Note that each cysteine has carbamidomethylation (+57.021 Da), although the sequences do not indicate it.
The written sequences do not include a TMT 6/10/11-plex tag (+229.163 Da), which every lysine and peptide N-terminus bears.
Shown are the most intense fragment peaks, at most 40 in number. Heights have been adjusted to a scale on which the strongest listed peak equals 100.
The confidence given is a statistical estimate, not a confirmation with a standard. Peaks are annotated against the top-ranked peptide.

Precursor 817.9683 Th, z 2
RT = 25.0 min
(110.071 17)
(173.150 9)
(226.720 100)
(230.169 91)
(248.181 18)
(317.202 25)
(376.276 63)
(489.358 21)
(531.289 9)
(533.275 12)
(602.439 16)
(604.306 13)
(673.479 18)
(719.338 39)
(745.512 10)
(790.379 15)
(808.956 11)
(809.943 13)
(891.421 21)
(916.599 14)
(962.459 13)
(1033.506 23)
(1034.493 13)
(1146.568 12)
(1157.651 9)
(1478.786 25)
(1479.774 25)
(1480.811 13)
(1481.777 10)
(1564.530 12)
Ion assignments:
| m/z | ion |
|---|---|
| 376.28 | y1 |
| 489.36 | y2 |
| 602.44 | y3 |
| 673.48 | y4 |
| 916.60 | y7 |
| 317.20 | b1 |
| 533.28 | b3 |
| 604.31 | b4 |
| 719.34 | b5 |
| 790.38 | b6 |
| 891.42 | b7 |
| 962.46 | b8 |
| 1033.51 | b9 |
| 1146.57 | b10 |
| 808.96 | p-H2O^2+ |
| 230.17 | cleaved tag |
| 1034.49 | b9 13C |
Candidates:
1. SSEADATAALLK [0.99]
Chemical formula: C65[13C]8H125N15[15N]2O24
Theoretical neutral mass: 1633.9292 Da
Error: -4.4 ppm
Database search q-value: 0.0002
Precursor neutral mass: 1633.922 Da

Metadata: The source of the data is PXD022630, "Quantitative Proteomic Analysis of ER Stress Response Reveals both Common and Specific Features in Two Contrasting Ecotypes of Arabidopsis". In terms of species, the sample is from Arabidopsis thaliana. Recorded for this sample: material: whole seedlings. Protease used: trypsin. Mass spectrometer Q Exactive, fragmentation HCD.